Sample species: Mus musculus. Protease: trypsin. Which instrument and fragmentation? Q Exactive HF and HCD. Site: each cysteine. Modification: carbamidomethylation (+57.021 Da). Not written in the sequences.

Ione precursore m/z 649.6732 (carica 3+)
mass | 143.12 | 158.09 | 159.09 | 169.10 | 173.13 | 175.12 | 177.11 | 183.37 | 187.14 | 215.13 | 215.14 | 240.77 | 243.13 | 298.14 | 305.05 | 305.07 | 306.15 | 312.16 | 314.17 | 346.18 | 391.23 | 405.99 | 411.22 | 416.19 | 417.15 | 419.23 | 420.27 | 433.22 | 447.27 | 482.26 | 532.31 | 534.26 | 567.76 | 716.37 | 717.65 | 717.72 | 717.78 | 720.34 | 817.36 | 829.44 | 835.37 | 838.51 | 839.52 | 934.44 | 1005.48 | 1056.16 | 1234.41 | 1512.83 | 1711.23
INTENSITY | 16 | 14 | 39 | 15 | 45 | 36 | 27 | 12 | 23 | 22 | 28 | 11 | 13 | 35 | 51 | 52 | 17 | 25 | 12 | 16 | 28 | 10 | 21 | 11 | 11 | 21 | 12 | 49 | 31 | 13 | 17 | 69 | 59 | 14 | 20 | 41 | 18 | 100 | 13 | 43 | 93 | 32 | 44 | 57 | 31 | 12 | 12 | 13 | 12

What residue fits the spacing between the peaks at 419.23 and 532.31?
The peaks are 113.08 apart, matching leucine or isoleucine (L/I) with residue mass 113.08.

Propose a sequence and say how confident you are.
ITGFLPAEIAVDWTSNGR, 0.99

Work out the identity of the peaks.
- 158.09: y1-17
- 159.09: immonium W
- 169.10: int. PA
- 175.12: y1
- 187.14: a2
- 215.14: b2
- 243.13: int. EI
- 298.14: int. PAE
- 306.15: int. TGF
- 314.17: int. AEI
- 346.18: y3
- 391.23: a4
- 411.22: int. LPAE
- 416.19: y4-17
- 419.23: b4
- 433.22: y4
- 482.26: int. PAEIA
- 532.31: b5
- 534.26: y5
- 720.34: y6
- 817.36: y7-18
- 829.44: b8
- 835.37: y7
- 934.44: y8
- 1005.48: y9

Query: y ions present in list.
y1, y3, y4, y5, y6, y7, y8 and y9.

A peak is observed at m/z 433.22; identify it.
m/z 433.22: y4, the last 4 residues (SNGR), charge 1+.

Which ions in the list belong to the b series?
b2, b4, b5 and b8.